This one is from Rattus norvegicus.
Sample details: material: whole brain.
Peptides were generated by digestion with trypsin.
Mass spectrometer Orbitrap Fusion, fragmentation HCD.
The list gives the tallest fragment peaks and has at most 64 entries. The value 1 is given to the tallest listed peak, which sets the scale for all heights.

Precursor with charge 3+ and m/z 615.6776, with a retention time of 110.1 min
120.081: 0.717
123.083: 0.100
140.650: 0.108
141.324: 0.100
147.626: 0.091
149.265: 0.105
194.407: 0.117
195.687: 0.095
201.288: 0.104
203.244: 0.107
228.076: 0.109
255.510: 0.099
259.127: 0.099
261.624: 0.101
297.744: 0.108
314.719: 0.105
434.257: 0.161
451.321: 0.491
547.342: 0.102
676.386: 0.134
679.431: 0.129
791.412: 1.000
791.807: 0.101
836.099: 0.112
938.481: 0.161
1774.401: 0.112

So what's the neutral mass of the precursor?
The neutral mass is 1844.011 Da, from (m/z − 1.00728) × 3.

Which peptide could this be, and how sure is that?
[TMTpro]-ELEDFVEDLK[TMTpro]
How sure: 0.99

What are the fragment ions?
F immonium 120.08, b1 434.26, y1 451.32, b2 547.34, b3 676.39, y3 679.43, b4 791.41, b5 938.48

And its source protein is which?
Enhancer trap locus 4 (Etl4, A0A8I6GEH8), residues 779 to 788 (shared; other genes: 1).

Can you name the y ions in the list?
y1 and y3.